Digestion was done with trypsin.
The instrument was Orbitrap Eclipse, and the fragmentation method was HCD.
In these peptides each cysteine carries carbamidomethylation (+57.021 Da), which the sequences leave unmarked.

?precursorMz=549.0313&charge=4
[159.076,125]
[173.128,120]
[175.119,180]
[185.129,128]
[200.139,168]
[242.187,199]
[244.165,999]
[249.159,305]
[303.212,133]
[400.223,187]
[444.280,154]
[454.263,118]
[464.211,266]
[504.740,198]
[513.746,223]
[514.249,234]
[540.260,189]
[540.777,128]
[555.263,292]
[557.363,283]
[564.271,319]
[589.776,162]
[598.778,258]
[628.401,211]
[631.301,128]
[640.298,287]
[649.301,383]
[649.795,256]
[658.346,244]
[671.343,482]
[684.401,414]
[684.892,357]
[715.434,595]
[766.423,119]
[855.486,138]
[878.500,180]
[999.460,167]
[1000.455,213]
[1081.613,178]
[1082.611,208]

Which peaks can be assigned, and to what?
m/z 159.076: internal-SA
m/z 185.129: internal-AL
m/z 242.187: b2
m/z 244.165: y2
m/z 444.280: y4
m/z 464.211: b9²⁺
m/z 504.740: b10-H2O²⁺
m/z 513.746: b10²⁺
m/z 514.249: b10²⁺ iso1
m/z 555.263: b11-H2O²⁺
m/z 557.363: y5
m/z 564.271: b11²⁺
m/z 598.778: b12-H2O²⁺
m/z 628.401: y6
m/z 649.301: b13-H2O²⁺
m/z 649.795: b13-NH3²⁺
m/z 715.434: y7
m/z 878.500: y8

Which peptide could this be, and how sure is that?
- KLDDSHSGSVTSTYSALTVPK | 0.99